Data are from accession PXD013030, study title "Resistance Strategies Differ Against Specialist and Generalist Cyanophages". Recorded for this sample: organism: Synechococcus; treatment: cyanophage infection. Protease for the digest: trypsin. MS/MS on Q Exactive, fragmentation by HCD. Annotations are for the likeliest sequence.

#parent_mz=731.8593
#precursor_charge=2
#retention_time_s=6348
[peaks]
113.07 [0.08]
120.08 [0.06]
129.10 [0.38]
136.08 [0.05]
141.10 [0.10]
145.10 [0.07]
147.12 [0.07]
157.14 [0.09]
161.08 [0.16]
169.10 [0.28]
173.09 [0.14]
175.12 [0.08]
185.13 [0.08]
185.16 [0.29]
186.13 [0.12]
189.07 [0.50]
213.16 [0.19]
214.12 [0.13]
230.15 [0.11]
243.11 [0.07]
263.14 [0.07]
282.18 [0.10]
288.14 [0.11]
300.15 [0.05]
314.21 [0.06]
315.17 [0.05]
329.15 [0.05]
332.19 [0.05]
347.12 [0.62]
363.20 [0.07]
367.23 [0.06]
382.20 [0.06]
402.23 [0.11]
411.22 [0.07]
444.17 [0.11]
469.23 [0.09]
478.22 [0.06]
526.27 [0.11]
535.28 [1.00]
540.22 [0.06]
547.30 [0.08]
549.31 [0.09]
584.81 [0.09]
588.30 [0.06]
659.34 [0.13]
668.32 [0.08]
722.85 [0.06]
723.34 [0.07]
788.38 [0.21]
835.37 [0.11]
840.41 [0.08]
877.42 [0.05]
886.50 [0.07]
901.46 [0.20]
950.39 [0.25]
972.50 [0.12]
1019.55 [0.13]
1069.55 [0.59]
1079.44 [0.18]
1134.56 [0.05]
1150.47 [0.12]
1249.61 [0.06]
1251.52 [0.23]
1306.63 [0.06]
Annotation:
| m/z | ion |
|---|---|
| 147.12 | y1+ +K |
| 332.19 | y3+ +AN |
| 1019.55 | y10+ |
| 1134.56 | y11+ +D |
| 1249.61 | y12+ +D |
| 1306.63 | y13+ +G |
| 214.12 | b2+ +[Carbamidomethyl]-VG |
| 329.15 | b3+ +D |
| 444.17 | b4+ +D |
| 315.17 | y3-NH3+ |
| 129.10 | a1+ |
| 186.13 | a2+ |
| 722.85 | precursor-H2O++ |
| 723.34 | precursor-NH3++ |
| 136.08 | Y immonium |
Putative peptide: [Carbamidomethyl]-VGDDPASAVYVANK
Conf.: 0.35
Competing matches: nothing close
Neutral mass: 1461.704 Da